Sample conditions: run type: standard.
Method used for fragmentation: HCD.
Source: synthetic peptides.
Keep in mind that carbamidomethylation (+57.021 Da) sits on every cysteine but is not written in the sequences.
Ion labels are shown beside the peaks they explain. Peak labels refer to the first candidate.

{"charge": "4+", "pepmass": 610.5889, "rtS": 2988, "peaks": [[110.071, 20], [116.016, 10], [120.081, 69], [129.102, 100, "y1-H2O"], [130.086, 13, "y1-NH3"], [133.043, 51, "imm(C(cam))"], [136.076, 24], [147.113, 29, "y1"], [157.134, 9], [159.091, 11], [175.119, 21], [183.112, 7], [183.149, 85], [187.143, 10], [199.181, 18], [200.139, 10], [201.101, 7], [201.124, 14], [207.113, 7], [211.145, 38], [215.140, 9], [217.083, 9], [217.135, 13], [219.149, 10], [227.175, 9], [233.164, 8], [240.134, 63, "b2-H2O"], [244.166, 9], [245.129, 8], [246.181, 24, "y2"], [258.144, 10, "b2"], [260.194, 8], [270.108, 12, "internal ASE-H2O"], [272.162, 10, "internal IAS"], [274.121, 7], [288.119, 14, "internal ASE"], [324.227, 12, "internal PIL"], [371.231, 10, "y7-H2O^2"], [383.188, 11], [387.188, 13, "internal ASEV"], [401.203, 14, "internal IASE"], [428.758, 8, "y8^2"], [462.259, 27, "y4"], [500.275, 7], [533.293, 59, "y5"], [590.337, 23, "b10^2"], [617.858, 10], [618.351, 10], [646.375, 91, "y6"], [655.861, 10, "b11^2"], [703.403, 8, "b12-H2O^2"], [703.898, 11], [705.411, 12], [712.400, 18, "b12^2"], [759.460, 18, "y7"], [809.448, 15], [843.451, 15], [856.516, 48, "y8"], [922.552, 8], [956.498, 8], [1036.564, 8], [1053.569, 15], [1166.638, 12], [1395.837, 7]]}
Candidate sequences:
1. EKPILKNLNEMLCPIIASEVK | high, 99%
PTMs: only the fixed ones
Chemical formula: C108H187N27O32S2
Calculated mass: 2438.3277 Da
Precursor error: -0.5 ppm
Intensity explained: 53%
Observed mass: 2438.326 Da
Residues the ladder does not order: E1-K2, P3-E10, S18-E19